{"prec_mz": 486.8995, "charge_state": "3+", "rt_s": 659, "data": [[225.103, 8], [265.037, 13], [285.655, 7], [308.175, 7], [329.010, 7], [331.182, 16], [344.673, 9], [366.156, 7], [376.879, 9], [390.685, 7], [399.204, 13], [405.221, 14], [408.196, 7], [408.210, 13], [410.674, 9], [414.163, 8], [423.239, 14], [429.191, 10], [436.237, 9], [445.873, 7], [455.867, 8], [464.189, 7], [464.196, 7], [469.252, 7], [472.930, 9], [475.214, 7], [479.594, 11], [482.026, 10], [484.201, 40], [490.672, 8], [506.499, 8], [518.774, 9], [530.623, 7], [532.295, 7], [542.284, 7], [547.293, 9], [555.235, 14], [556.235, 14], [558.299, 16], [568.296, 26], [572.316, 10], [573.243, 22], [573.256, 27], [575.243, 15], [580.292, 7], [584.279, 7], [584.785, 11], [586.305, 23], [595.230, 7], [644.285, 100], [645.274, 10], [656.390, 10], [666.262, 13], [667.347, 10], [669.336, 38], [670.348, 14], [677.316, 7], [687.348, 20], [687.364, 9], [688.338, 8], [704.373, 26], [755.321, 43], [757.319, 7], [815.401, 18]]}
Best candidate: AIHTYTQAGSHMAA, 99%
Modified residues: none | Elemental formula: C62H95N19O20S | Theoretical neutral mass: 1457.6721 Da | Mass error: +3.1 ppm | Bonds covered: 7 of 13 | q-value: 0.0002 | Measured neutral mass: 1457.677 Da | Residues the ladder does not order: A1-T4, G9-S10, M12-A14
Fragment matches: 399.204 -> b7-H2O++, 405.221 -> b4-H2O, 408.210 -> b7++, 423.239 -> b4, 429.191 -> y4, 555.235 -> y6-H2O, 568.296 -> b5-H2O, 573.243 -> y6, 584.279 -> b11++, 586.305 -> b5, 644.285 -> y7, 669.336 -> b6-H2O, 687.348 -> b6, 755.321 -> y8-NH3, 815.401 -> b7

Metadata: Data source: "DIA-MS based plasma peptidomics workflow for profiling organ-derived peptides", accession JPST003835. Sample species: Mus musculus. Conditions of this sample: material: liver; extract: endogenous peptide extract. No protease step here; the peptides were measured undigested. Which instrument? timsTOF HT.